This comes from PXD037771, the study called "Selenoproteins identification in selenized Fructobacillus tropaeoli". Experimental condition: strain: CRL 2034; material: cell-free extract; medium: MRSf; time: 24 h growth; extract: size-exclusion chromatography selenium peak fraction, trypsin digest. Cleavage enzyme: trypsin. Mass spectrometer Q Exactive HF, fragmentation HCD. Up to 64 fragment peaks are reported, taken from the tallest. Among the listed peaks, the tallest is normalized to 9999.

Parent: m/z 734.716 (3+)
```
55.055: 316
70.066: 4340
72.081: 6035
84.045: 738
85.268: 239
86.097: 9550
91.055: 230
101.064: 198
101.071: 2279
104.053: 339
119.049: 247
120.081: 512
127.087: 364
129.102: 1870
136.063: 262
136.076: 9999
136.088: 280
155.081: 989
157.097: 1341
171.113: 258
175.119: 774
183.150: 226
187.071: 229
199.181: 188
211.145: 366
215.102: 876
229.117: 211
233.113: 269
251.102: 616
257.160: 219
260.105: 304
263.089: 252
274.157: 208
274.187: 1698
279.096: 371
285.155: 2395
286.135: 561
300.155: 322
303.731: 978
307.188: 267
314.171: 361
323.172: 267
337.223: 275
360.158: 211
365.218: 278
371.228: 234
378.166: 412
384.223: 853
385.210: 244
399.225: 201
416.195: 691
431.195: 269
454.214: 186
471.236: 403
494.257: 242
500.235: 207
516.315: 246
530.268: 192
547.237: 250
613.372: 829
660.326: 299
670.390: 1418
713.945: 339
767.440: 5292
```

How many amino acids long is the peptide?
The peptide is 20 residues long.

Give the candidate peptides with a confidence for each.
GVQMMLDAVVDYLPGPLEVR (very high, 99%)

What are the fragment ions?
70.066 = imm. P, 72.081 = imm. V, 84.045 = imm. E-H2O, 86.097 = imm. L/I, 101.071 = imm. Q, 104.053 = imm. M, 127.087 = internal PG-CO, 129.102 = a2, 136.076 = imm. Y, 155.081 = internal PG, 157.097 = b2, 171.113 = internal AV, 175.119 = y1, 183.150 = internal LP-CO, 187.071 = internal DA, 211.145 = internal LP, 215.102 = internal VD, 229.117 = internal LD, 251.102 = internal DY-CO, 257.160 = a3, 260.105 = internal QM, 263.089 = internal MM, 274.187 = y2, 279.096 = internal DY, 285.155 = b3, 300.155 = internal LDA, 307.188 = y5++, 314.171 = internal VVD, 360.158 = internal MLD, 365.218 = internal LPGP, 378.166 = internal VDY, 384.223 = y7++, 385.210 = internal DAVV, 399.225 = internal LDAV, 416.195 = b4, 431.195 = internal MLDA, 494.257 = internal PGPLE, 516.315 = y4, 547.237 = b5, 613.372 = y5, 660.326 = b6, 670.390 = y6, 767.440 = y7